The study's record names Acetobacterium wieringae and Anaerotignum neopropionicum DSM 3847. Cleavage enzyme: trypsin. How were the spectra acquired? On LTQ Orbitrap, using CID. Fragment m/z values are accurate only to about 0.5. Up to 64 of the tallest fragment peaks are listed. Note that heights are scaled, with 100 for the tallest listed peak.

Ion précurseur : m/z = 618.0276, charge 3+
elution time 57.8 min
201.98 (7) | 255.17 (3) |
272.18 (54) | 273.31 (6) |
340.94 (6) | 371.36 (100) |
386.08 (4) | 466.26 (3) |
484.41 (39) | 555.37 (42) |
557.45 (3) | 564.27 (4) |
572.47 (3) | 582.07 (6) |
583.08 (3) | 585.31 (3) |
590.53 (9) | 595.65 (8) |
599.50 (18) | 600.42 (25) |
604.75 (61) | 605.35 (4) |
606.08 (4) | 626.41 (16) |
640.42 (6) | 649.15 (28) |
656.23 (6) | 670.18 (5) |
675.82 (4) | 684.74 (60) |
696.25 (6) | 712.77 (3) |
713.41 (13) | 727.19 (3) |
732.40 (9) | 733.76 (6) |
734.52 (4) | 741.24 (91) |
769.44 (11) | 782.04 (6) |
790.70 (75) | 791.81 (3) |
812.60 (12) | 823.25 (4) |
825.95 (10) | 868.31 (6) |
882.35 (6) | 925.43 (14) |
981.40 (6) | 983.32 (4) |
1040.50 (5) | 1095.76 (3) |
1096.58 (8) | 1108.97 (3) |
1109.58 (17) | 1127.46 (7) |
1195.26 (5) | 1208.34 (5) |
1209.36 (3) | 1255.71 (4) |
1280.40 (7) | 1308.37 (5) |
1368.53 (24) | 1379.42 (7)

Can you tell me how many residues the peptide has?
The peptide is 18 residues long.

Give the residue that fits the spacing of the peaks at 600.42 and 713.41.
Measured gap 112.99 versus residue mass 113.08: a match to leucine or isoleucine (L/I).

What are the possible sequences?
SNAIDVIVIDSVAALVPR [very likely]

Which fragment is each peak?
- 201.98: b2
- 272.18: y2
- 371.36: y3
- 386.08: b4
- 466.26: y4-H2O
- 484.41: y4
- 555.37: y5
- 564.27: b11²⁺
- 600.42: b6
- 604.75: b12-H2O²⁺
- 626.41: y6
- 640.42: b13-H2O²⁺
- 649.15: b13²⁺
- 684.74: b14²⁺
- 713.41: b7
- 732.40: b15-H2O²⁺
- 741.24: b15²⁺
- 790.70: y15²⁺
- 812.60: y8 or b8
- 825.95: y16²⁺
- 925.43: b9
- 1109.58: b11-H2O
- 1127.46: b11
- 1368.53: b14

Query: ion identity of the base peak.
That's y3 at m/z 371.36, in other words the last 3 residues (VPR), charge 1+.